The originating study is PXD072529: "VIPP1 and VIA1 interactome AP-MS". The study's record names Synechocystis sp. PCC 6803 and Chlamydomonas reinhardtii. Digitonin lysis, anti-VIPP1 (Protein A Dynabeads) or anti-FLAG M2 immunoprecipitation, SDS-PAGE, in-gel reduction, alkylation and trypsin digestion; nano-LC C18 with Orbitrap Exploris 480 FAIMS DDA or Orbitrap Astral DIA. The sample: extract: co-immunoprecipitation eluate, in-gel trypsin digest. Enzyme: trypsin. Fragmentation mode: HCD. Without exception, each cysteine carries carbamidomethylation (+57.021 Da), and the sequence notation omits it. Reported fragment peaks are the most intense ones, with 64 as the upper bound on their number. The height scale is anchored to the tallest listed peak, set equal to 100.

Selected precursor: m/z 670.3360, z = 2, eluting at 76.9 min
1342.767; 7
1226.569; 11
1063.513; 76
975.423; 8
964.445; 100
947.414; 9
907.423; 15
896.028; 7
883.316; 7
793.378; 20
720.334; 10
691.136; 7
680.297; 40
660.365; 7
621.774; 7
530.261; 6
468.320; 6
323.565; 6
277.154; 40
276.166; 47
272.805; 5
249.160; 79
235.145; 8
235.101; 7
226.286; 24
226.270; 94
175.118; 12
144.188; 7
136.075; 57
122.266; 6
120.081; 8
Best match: LYVGNLSW(ox)DTR
Reliability: medium
Lower-ranked matches: none found
Identified fragments:
1342.767; 7 ?
1226.569; 11 y(10)
1063.513; 76 y(9)
975.423; 8 ?
964.445; 100 y(8)
947.414; 9 y(8)-NH3
907.423; 15 y(7)
896.028; 7 ?
883.316; 7 ?
793.378; 20 y(6)
720.334; 10 ?
691.136; 7 ?
680.297; 40 y(5)
660.365; 7 b(6)
621.774; 7 ?
530.261; 6 b(5)-NH3
468.320; 6 ?
323.565; 6 ?
277.154; 40 b(2)
276.166; 47 y(2)
272.805; 5 ?
249.160; 79 a(2)
235.145; 8 ?
235.101; 7 ?
226.286; 24 ?
226.270; 94 ?
175.118; 12 y(1)
144.188; 7 ?
136.075; 57 Imm-Y
122.266; 6 ?
120.081; 8 ?